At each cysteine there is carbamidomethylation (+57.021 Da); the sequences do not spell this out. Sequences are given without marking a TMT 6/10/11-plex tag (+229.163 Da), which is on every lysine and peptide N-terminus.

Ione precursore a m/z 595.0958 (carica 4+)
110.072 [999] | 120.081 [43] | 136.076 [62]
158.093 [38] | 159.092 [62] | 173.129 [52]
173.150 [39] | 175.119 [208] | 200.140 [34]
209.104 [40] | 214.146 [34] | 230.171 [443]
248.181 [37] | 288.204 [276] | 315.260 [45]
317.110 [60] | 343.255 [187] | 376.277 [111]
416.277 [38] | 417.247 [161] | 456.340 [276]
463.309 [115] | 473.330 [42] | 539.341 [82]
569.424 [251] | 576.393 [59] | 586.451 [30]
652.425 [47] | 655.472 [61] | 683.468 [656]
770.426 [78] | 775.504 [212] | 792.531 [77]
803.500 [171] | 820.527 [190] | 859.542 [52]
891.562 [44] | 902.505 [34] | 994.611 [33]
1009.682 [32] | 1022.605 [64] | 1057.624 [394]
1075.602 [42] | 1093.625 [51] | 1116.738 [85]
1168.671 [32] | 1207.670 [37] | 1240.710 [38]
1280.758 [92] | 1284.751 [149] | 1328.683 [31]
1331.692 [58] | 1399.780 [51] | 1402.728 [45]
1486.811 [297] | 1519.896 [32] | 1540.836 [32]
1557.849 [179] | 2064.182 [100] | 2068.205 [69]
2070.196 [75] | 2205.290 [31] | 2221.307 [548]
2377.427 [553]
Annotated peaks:
110.07 → imm(H)
158.09 → y1-NH3
175.12 → y1
209.10 → int. HA
230.17 → tag ion
288.20 → y2
315.26 → a1
317.11 → int. SDN
343.26 → b1
417.25 → y3
456.34 → b2
569.42 → b3
655.47 → a4
683.47 → b4
770.43 → y12-H2O(2+)
792.53 → a5
803.50 → b5-NH3
820.53 → b5
891.56 → b6
1057.62 → y7
1093.63 → b8
1207.67 → b9
1284.75 → y9
1399.78 → y10
1486.81 → y11
1557.85 → y12
Interpretation: LLLNHASDNIPKADEIR
Confidence in the match: 99%
Modified residues: only the fixed ones | Formula: C99[13C]8H179N27[15N]2O31 | Calculated monoisotopic mass: 2376.3531 Da | Mass error: +0.4 ppm | Bonds covered: 13 of 16 | Organism: Homo sapiens | Observed mass: 2376.354 Da | Order not shown by the fragments: P11-D14

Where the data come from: Material from Homo sapiens was analysed. Conditions of this sample: strain: iPSC line with NKX2-1 GFP and SFTPC tdTomato reporters; material: iPSC-derived alveolar epithelial type 2 cells; genotype: doxycycline-inducible KRAS G12D in AAVS1; extract: whole proteome; tmt mix: doxycycline vs vehicle. enzyme=trypsin. Instrument: Q Exactive HF-X. Fragments with a clear isotope pattern were recalculated as singly charged ions.